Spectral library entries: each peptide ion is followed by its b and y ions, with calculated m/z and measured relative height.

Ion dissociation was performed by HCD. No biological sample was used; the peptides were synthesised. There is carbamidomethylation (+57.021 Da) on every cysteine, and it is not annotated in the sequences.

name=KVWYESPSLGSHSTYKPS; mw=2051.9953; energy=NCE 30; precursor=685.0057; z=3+
  Ion m/z Abundance Annotation
-----------------------------
1260.6219        10       y12
 977.4727        11        b8
 963.4531        17        y9
 962.9574        14     y17^2
 925.9572        11     b16^2
 913.4232        14     y16^2
 861.9097         7     b15^2
 820.3835        12     y15^2
 819.3995         6        y7
 793.3879        11        b6
 738.8519        10     y14^2
 729.8542         6     b13^2
 686.3383         6     b12^2
 674.3306        13     y13^2
 630.8146        16     y12^2
 577.3133         5        b4
 414.2500         6        b3
 331.1976        10        y3
 228.1707        11        b2
 203.1026       100        y2
 106.0499         8        y1

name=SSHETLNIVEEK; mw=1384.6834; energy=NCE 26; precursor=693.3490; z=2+
  Ion m/z Abundance Annotation
-----------------------------
1074.5677        19        y9
 945.5251        49        y8
 882.4316        18        b8
 769.3475        17        b7
 731.3934        13        y6
 606.3170       100     y10^2
 504.2664        11        y4
 441.1729        30        b4
 405.1980        31        y3
 312.1302        34        b3
 147.1128        41        y1

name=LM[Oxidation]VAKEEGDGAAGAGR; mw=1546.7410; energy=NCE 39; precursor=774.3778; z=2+
  Ion m/z Abundance Annotation
-----------------------------
1287.6288        10       y14
1188.5603        23       y13
1188.5565        23       b12
1117.5232        26       y12
1117.5194        26       b11
 989.4283        50       y11
 860.3857        38       y10
 731.3431        35        y9
 674.3217         7        y8
 644.3180         1     y14^2
 594.7838         4     y13^2
 594.7819         4     b12^2
 559.2947       100        y7
 502.2732         5        y6
 431.2361        10        y5
 431.2323        10        b4
 360.1990        24        y4
 360.1952        24        b3
 303.1775         4        y3
 261.1267        64        b2
 232.1404         6        y2
 175.1190        16        y1

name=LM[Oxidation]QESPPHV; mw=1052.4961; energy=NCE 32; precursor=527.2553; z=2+
  Ion m/z Abundance Annotation
-----------------------------
 940.4193         5        y8
 799.3655         1        b7
 793.3839        32        y7
 702.3127         2        b6
 665.3253        16        y6
 605.2599         4        b5
 536.2827        41        y5
 470.7133        18      y8^2
 468.7158         2      b8^2
 449.2507       100        y4
 397.1956         1      y7^2
 389.1853         8        b3
 352.1979        24        y3
 333.1663         1      y6^2
 268.6450         1      y5^2
 261.1267        32        b2
 255.1452        21        y2
 225.1290         1      y4^2

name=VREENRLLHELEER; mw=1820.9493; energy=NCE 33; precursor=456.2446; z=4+
  Ion m/z Abundance Annotation
-----------------------------
1010.5742         1        b8
 897.4901         1        b7
 812.3897         1        y6
 784.4060         1        b6
 759.9048         2     b12^2
 695.3835         2     b11^2
 675.3308        29        y5
 638.8415        29     b10^2
 628.3049         2        b5
 574.3202       100      b9^2
 549.9531         3     b13^3
 546.2882        60        y4
 522.9339         2     y12^3
 519.7825         1      y8^2
 514.2620        15        b4
 506.9390         3     b12^3
 505.7907        94      b8^2
 479.9197         1     y11^3
 463.9247         5     b11^3
 463.2405         2      y7^2
 449.2487        24      b7^2
 436.9055        12     y10^3
 433.2041        61        y3
 426.2301        24     b10^3
 406.6985         6      y6^2
 398.8912         1      y9^3
 392.7067        22      b6^2
 385.2194         3        b3
 383.2159        20      b9^3
 304.1616        26        y2
 273.6477         3      y4^2
 262.1402         1      b6^3
 256.1768         3        b2
 217.1057         1      y3^2
 175.1190        34        y1

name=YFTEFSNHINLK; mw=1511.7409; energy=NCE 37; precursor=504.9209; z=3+
  Ion m/z Abundance Annotation
-----------------------------
1202.6165         3       y10
1101.5687        19        y9
 972.5261        83        y8
 825.4577        89        y7
 738.4257        36        y6
 688.2977        16        b5
 624.3828        66        y5
 601.8118        18     y10^2
 551.2880        12      y9^2
 487.3239        70        y4
 486.7667        65      y8^2
 413.2325        32      y7^2
 412.1867         3        b3
 374.2398       100        y3
 369.7165         7      y6^2
 312.6950        18      y5^2
 311.1390        33        b2
 260.1969        53        y2
 147.1128        95        y1

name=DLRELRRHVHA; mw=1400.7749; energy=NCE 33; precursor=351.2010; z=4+
  Ion m/z Abundance Annotation
-----------------------------
 783.4471         2        b6
 588.3414        24      b9^2
 538.8073        13      b8^2
 514.2620        50        b4
 509.2887         9      y8^2
 470.2778        32      b7^2
 463.2412         5        y4
 444.7674         7      y7^2
 438.2497        42     b10^3
 429.5899        34     y10^3
 392.5634        26      b9^3
 392.2272        26      b6^2
 391.8952         5      y9^3
 388.2253         6      y6^2
 385.2194        58        b3
 359.5406        43      b8^3
 339.8615        10      y8^3
 326.1823         8        y3
 313.8543        11      b7^3
 310.1748         3      y5^2
 296.8474       100      y7^3
 232.1242         8      y4^2
 229.1183         8        b2
 227.1139        48        y2

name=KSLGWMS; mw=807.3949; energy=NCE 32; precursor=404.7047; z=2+
  Ion m/z Abundance Annotation
-----------------------------
 703.3596         8        b6
 572.3191        37        b5
 386.2398        19        b4
 329.2183        12        b3
 237.0903        14        y2
 216.1343        11        b2
 106.0499       100        y1

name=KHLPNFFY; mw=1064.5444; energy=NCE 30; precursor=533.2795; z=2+
  Ion m/z Abundance Annotation
-----------------------------
 937.4567         1        y7
 884.4777        50        b7
 800.3978        13        y6
 737.4093        83        b6
 687.3137        57        y5
 590.3409        15        b5
 476.2980         1        b4
 476.2180         5        y3
 442.7425        77      b7^2
 379.2452        96        b3
 369.2083        40      b6^2
 329.1496        61        y2
 295.6741         2      b5^2
 266.1612        23        b2
 182.0812       100        y1

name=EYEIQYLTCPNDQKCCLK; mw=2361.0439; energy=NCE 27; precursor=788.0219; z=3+
  Ion m/z Abundance Annotation
-----------------------------
1536.6968         3       y12
1423.6127        14       y11
1322.5649         9       y10
1162.5343        41        y9
1117.0079         4     y17^2
1035.4763        21     y16^2
 970.9550        26     y15^2
 914.4130        57     y14^2
 850.3837       100     y13^2
 836.4117         9        y6
 768.8520        70     y12^2
 712.3100        46     y11^2
 708.3531         7        y5
 663.2985         6        b5
 661.7861        31     y10^2
 581.7708        25      y9^2
 580.2582         8        y4
 535.2399         3        b4
 533.2444         4      y8^2
 422.1558        29        b3
 293.1132        18        b2
 147.1128        11        y1

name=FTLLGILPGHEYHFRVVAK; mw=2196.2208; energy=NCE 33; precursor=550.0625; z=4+
  Ion m/z Abundance Annotation
-----------------------------
1439.7543         4       y12
1148.6211         7        y9
1019.5785         7        y8
 918.5176        14     y16^2
 861.9756        33     y15^2
 856.5152         5        y7
 776.9228        17     y13^2
 720.3807       100     y12^2
 671.8544        10     y11^2
 643.3436        15     y10^2
 574.8142         4      y9^2
 532.3130         6        b5
 518.2843         5     y13^3
 480.5896        20     y12^3
 362.2074         6        b3
 249.1234        17        b2
 147.1128        10        y1

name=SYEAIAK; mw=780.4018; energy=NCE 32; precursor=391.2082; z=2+
  Ion m/z Abundance Annotation
-----------------------------
 694.3770         8        y6
 531.3137        72        y5
 451.1823         2        b4
 402.2711        38        y4
 380.1452         6        b3
 347.6921         2      y6^2
 331.2340        26        y3
 251.1026        21        b2
 218.1499       100        y2
 147.1128        36        y1